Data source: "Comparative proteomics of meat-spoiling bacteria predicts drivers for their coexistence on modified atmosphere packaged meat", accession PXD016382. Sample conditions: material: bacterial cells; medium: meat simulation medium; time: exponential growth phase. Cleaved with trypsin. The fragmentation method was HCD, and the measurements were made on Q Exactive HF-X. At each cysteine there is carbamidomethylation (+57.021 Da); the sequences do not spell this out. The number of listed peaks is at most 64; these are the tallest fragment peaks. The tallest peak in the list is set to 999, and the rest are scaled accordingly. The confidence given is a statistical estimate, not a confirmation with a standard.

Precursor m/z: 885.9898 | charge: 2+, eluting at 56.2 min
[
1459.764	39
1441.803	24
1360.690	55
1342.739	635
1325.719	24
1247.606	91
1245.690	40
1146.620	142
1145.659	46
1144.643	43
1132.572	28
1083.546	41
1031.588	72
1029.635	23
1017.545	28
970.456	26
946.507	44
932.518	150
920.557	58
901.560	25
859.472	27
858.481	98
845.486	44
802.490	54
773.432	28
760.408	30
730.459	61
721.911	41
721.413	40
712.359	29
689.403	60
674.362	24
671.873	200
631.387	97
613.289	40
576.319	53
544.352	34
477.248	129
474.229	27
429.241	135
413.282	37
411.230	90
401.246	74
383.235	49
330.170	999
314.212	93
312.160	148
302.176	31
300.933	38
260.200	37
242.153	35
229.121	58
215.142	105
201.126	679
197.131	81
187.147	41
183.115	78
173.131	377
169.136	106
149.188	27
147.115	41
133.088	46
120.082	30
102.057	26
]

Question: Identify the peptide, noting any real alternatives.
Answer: {"SLEVPVDVSDVSGNIIK": "confident, 99%"}

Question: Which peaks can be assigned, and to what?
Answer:
| m/z | ion |
|---|---|
| 147.12 | y1 |
| 260.20 | y2 |
| 544.35 | y5 |
| 631.39 | y6 |
| 730.46 | y7 |
| 845.49 | y8 |
| 932.52 | y9 |
| 1031.59 | y10 |
| 1146.62 | y11 |
| 1245.69 | y12 |
| 1342.74 | y13 |
| 671.87 | y13++ |
| 1441.80 | y14 |
| 721.41 | y14++ |
| 201.13 | b2 |
| 330.17 | b3 |
| 429.24 | b4 |
| 1325.72 | y13-NH3 |
| 183.12 | b2-H2O |
| 312.16 | b3-H2O |
| 411.23 | b4-H2O |
| 173.13 | a2 |
| 302.18 | a3 |
| 401.25 | a4 |
| 169.14 | int. VP-CO |
| 197.13 | int. VP |
| 229.12 | int. EV |
| 613.29 | int. PVDVSD |
| 102.06 | imm(E) |
| 721.91 | y14++ M+1 |
Probable co-eluting peptide: TLVVIDDASVNAEISAR [z=2] - b2 215.14, b3 314.21, b4 413.28, y7 760.41, y8 859.47, y9 946.51, y10 1017.55, y11 1132.57, y12 1247.61, y13 1360.69, y14 1459.76